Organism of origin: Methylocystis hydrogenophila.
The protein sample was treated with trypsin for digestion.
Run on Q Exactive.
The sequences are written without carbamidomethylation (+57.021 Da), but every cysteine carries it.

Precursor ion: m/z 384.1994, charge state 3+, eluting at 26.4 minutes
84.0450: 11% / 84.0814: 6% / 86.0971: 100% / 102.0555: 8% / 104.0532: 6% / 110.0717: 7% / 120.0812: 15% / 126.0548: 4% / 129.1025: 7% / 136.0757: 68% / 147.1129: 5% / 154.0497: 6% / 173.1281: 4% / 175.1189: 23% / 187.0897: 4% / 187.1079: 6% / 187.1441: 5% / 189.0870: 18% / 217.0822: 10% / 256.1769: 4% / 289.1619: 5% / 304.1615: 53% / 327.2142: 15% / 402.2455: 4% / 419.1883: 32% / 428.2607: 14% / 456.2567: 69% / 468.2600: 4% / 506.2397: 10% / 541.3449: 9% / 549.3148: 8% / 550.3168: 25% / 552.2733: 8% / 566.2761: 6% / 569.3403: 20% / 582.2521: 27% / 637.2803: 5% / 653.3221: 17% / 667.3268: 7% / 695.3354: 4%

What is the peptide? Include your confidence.
* RVAEIYDER, probability 99%

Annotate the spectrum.
84.0450: imm. E-H2O
86.0971: imm. L/I
102.0555: imm. E
120.0812: b2-NH3^2
136.0757: imm. Y
175.1189: y1
256.1769: b2
304.1615: y2
327.2142: b3
419.1883: y3
428.2607: a4
456.2567: b4
541.3449: a5
569.3403: b5
582.2521: y4
695.3354: y5

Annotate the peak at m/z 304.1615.
m/z 304.1615 is y2: the last 2 residues (ER), charge 1+.